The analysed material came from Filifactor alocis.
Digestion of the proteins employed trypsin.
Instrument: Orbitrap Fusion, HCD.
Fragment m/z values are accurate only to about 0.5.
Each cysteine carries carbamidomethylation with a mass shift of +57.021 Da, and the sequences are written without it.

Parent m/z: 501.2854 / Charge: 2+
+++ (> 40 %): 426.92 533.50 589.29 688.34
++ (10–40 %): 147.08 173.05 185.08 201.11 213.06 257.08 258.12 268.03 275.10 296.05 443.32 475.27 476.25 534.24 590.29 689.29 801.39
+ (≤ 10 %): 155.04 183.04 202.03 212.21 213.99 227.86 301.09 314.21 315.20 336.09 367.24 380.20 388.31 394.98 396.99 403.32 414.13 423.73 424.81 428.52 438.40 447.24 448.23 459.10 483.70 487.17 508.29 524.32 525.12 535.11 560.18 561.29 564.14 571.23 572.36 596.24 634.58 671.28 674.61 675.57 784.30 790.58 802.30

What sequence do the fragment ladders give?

The precursor appears at m/z 501.2854 with charge 2+; its neutral mass is 1000.556 Da.

y fragments, read from the C-terminus, starting with one water and one proton (19.018):
y1 147.08: +128.06 = K/Q
y2 275.10: +128.02 = K/Q
y3 388.31: +113.21 = L/I
y4 475.27: +86.96 = S
y5 589.29: +114.02 = N
y6 688.34: +99.05 = V
y7 801.39: +113.05 = L/I
What is left from the last y ion to MH+: 200.17 = a gap that fits A + E, or L/I + S, or T + V (order open)

b-ion ladder, read starting at the N-terminus, from a single proton (1.007):
b2 201.11: +200.10 = a gap that fits A + E, or L/I + S, or T + V (order open)
b3 314.21: +113.10 = L/I

Together the steps give [gap 200.10]LVNSL(K/Q)(K/Q), with each open stretch written as its mass. Any L could be I.

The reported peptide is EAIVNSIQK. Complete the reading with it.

200.10 = EA (calculated 200.080)
Its calculated mass is 1000.555 Da, and the precursor gives 1000.556.

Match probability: 0.99
Fragment ions: 147.08 -> y1 | 173.05 -> a2 | 183.04 -> b2-H2O | 201.11 -> b2 | 257.08 -> y2-H2O | 258.12 -> y2-NH3 | 275.10 -> y2 | 296.05 -> b3-H2O | 314.21 -> b3 | 388.31 -> y3 | 475.27 -> y4 | 476.25 -> y4 isotope | 571.23 -> y5-H2O | 589.29 -> y5 | 590.29 -> y5 isotope | 596.24 -> b6-H2O | 688.34 -> y6 | 689.29 -> y6 isotope | 801.39 -> y7 | 802.30 -> y7 isotope